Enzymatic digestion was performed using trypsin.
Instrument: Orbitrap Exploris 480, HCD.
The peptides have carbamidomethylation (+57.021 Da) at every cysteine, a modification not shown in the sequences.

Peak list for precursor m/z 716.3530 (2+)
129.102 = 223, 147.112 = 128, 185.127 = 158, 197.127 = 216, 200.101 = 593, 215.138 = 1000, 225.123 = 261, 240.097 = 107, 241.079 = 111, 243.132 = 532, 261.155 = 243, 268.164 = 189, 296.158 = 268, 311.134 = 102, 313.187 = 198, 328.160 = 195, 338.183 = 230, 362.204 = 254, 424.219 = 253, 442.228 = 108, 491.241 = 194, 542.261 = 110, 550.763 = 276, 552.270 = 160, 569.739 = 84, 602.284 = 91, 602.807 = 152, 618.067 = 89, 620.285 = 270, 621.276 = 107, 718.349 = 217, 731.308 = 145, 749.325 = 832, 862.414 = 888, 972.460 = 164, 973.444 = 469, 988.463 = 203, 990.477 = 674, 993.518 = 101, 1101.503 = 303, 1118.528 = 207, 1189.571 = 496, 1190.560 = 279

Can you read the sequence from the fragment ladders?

The precursor ion at m/z 716.3530 carries charge 2+, so its neutral mass is 1430.691 Da.

y ladder, starting at 19.018 for water plus a proton, read from the C-terminus:
y1 147.112: +128.094 = K
y2 261.155: +114.043 = N
y3 362.204: +101.049 = T
y4 491.241: +129.037 = E
y5 620.285: +129.044 = E
y6 749.325: +129.040 = E
y7 862.414: +113.089 = L/I
y8 990.477: +128.063 = Q
y9 1118.528: +128.051 = Q
y10 1189.571: +71.043 = A
From the last y ion up to MH+: 242.13 = a gap, perhaps E + L/I, or K + N

Start at 1.007 (a proton) and follow the b series from the N-terminus:
b2 243.132: +242.125 = a gap, perhaps E + L/I, or K + N
b4 442.228: +199.096 = a gap, perhaps A + Q

The steps fix [242.125 Da]AQQLEEETNK, where a mass stands for residues that they leave open. L stands for leucine or isoleucine, which have the same mass.

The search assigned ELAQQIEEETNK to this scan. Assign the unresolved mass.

242.125 Da is EL, whose residues add up to 242.127.
Total: 1430.689 Da calculated, 1430.691 Da from the precursor.

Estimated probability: 99%
Peak annotations:
mz,ion
215.138,a2
862.414,y7
749.325,y6
990.477,y8
200.101,int AQ
243.132,b2
1189.571,y10
973.444,y8-17
1101.503,y9-17
550.763,y9-18(2+)
620.285,y5
296.158,b3-18
225.123,b2-18
362.204,y3
424.219,b4-18
261.155,y2
129.102,y1-18
1118.528,y9
313.187,int LAQ
328.160,int AQQ
491.241,y4
972.460,y8-18
552.270,b5-18
185.127,int LA
731.308,y6-18
147.112,y1
442.228,b4
602.284,y5-18